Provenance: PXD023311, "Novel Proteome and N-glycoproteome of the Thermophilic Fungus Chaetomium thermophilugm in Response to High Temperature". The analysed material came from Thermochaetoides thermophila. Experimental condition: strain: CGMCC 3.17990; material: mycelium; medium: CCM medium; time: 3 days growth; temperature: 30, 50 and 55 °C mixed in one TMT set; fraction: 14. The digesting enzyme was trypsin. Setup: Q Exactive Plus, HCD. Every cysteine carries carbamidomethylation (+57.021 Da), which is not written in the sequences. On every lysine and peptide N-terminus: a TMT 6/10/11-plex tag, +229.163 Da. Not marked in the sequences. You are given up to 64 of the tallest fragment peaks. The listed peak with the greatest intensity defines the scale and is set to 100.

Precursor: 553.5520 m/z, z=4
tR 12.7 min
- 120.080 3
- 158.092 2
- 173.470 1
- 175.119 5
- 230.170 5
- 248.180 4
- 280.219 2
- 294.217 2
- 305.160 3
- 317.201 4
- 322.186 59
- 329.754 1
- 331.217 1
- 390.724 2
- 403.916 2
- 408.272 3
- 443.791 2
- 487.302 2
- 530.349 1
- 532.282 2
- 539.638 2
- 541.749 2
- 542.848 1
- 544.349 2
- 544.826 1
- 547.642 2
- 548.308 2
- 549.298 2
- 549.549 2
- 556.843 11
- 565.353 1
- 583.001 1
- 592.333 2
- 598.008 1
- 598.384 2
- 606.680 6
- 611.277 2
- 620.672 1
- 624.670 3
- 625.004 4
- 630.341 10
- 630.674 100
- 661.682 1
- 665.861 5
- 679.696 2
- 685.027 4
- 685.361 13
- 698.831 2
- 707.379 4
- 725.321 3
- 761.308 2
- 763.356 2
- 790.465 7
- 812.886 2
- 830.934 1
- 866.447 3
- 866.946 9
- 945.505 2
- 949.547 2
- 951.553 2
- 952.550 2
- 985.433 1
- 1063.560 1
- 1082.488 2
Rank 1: KVEASRPPYNSSDFR
Est. probability: 99%
Chemical formula: C92[13C]8H157N25[15N]2O29; Precursor mass error: -2.7 ppm; Share of listed intensity explained: 66%; Backbone bonds with an ion: 12 of 14; Protein: Putative FMN binding protein (CTHT_0022230, G0S418); Protein positions: 23-37; Observed mass: 2210.179 Da
Peaks accounted for:
- 120.080 3 "imm. F"
- 158.092 2 "y1-NH3"
- 173.470 1 "unassigned"
- 175.119 5 "y1"
- 230.170 5 "intact tag"
- 248.180 4 "unassigned"
- 280.219 2 "unassigned"
- 294.217 2 "b1++"
- 305.160 3 "y2-NH3"
- 317.201 4 "unassigned"
- 322.186 59 "y2"
- 329.754 1 "unassigned"
- 331.217 1 "unassigned"
- 390.724 2 "unassigned"
- 403.916 2 "unassigned"
- 408.272 3 "b3++"
- 443.791 2 "b4++"
- 487.302 2 "b5++"
- 530.349 1 "unassigned"
- 532.282 2 "unassigned"
- 539.638 2 "unassigned"
- 541.749 2 "y9++"
- 542.848 1 "unassigned"
- 544.349 2 "unassigned"
- 544.826 1 "unassigned"
- 547.642 2 "unassigned"
- 548.308 2 "unassigned"
- 549.298 2 "parent-NH3++++"
- 549.549 2 "parent-NH3++++ isotope"
- 556.843 11 "b6-NH3++"
- 565.353 1 "b6++"
- 583.001 1 "unassigned"
- 592.333 2 "b12+++"
- 598.008 1 "unassigned"
- 598.384 2 "unassigned"
- 606.680 6 "unassigned"
- 611.277 2 "y5"
- 620.672 1 "unassigned"
- 624.670 3 "unassigned"
- 625.004 4 "unassigned"
- 630.341 10 "unassigned"
- 630.674 100 "b13+++"
- 661.682 1 "unassigned"
- 665.861 5 "unassigned"
- 679.696 2 "b14+++"
- 685.027 4 "unassigned"
- 685.361 13 "unassigned"
- 698.831 2 "y12++"
- 707.379 4 "unassigned"
- 725.321 3 "y6"
- 761.308 2 "unassigned"
- 763.356 2 "y13++"
- 790.465 7 "unassigned"
- 812.886 2 "y14++"
- 830.934 1 "unassigned"
- 866.447 3 "unassigned"
- 866.946 9 "unassigned"
- 945.505 2 "b13++"
- 949.547 2 "unassigned"
- 951.553 2 "unassigned"
- 952.550 2 "unassigned"
- 985.433 1 "y8"
- 1063.560 1 "unassigned"
- 1082.488 2 "y9"